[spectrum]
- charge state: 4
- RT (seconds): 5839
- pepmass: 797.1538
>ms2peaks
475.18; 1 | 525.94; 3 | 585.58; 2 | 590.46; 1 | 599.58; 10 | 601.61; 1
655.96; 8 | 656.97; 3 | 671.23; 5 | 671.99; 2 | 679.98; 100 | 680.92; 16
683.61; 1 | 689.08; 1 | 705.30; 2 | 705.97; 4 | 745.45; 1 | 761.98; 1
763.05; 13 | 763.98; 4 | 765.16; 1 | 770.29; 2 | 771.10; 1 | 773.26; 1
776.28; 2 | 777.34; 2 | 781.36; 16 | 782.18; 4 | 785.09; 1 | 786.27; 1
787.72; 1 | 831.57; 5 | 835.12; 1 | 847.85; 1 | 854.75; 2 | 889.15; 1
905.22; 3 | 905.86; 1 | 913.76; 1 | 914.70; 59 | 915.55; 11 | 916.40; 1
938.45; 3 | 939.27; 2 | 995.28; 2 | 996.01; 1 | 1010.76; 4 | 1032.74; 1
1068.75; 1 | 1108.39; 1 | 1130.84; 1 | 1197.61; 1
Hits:
1) [TMT6plex]-K[TMT6plex]TC[Carbamidomethyl]TTFIVDSTDPGGTLC[Carbamidomethyl]QC[Carbamidomethyl]GRPR (confidence 90%)
Modifications: a TMT 6/10/11-plex tag on the N-terminus, a TMT 6/10/11-plex tag on K1, carbamidomethylation on C3, carbamidomethylation on C18 and carbamidomethylation on C20; Molecular formula: C127[13C]8H223N37[15N]2O43S3; Intensity explained: 61%; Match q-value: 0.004; Precursor neutral mass: 3184.586 Da
Assignments: y12++ 679.98; y17++ 938.45; y18++ 995.28; b6++ 599.58; b7++ 655.96; b9++ 763.05; b12++ 914.70

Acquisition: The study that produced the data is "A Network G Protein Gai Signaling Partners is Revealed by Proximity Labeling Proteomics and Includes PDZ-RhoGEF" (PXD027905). Sample source (organism): Homo sapiens. Proteins were digested with trypsin. Fragmentation: CID; instrument: Orbitrap Fusion. MS2 resolution: low (0.5 m/z tolerance).